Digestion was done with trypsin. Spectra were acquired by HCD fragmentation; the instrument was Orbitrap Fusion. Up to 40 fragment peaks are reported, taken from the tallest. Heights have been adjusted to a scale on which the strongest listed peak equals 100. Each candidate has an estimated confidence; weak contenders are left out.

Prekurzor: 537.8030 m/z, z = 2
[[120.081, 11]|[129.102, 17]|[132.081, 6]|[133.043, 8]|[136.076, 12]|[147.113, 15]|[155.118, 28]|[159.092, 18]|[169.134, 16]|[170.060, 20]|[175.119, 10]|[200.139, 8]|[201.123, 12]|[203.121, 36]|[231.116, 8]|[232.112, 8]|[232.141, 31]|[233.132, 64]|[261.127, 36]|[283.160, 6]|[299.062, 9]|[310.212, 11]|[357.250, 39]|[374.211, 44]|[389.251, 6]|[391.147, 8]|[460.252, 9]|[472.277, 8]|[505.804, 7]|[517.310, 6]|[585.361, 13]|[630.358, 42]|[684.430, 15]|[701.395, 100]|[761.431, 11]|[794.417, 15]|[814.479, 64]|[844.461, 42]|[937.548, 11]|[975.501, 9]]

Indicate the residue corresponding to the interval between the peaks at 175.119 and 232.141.
The separation is 57.022, consistent with glycine (G) at residue mass 57.021.

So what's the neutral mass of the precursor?
1073.591 Da, which is the difference m/z − 1.00728 multiplied by 2.

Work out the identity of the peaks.
* 175.119 = y1+ +R
* 232.141 = y2+ +G
* 460.252 = y4+ +ID
* 630.358 = y6+ +GL
* 701.395 = y7+ +A
* 814.479 = y8+ +I
* 261.127 = b2+ +M(ox)L
* 374.211 = b3+ +I
* 310.212 = b3-CH4SO+
* 233.132 = a2+
* 505.804 = prec-CH4SO++

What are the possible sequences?
1. M(ox)LIAGLIDGR, 99%

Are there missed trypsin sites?
No.

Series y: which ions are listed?
y1, y2, y4, y6, y7 and y8.

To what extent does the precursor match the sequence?
The deviation from the calculated m/z of 537.8024 is +1.1 ppm.